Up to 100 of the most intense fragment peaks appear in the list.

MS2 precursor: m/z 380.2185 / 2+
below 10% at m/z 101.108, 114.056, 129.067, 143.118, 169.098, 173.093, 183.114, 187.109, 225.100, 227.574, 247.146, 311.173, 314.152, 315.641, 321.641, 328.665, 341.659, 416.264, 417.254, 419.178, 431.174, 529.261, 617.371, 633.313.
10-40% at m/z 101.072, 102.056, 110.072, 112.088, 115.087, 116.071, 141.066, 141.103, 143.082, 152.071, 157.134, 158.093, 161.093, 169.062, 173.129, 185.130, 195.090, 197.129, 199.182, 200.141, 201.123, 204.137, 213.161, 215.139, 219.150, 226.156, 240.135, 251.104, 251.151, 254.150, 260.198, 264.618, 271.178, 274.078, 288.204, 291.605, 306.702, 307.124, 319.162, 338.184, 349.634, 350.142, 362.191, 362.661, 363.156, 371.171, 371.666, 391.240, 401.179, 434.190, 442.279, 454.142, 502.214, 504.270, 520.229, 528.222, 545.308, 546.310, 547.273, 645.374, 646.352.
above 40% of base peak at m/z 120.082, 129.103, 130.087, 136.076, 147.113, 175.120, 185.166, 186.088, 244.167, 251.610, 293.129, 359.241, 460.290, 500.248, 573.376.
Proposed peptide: LVIN(+0.98)DGK (99%)
Formula: C33H58N8O12
Calculated monoisotopic mass: 758.4174 Da
Bond coverage: 6 of 6
From protein: Adenosine 5'-monophosphoramidase HINT2 (HINT2, Q9BX68)
Protein's organism: Homo sapiens
Neutral mass: 758.422 Da
Fragment assignments: 101.108 Imm-K; 129.103 y1-H2O; 130.087 y1-NH3; 147.113 y1; 185.166 a2; 187.109 y2-NH3; 204.137 y2; 213.161 b2; 319.162 y3; 434.190 y4; 529.261 y5-H2O; 547.273 y5; 646.352 y6

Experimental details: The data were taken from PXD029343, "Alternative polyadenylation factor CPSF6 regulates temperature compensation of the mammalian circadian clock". The analysed material came from Homo sapiens. The sample: strain: U-2 OS; material: cells. Digestion was done with trypsin. The peptide ions were fragmented by HCD; the mass spectrometer was Q Exactive HF.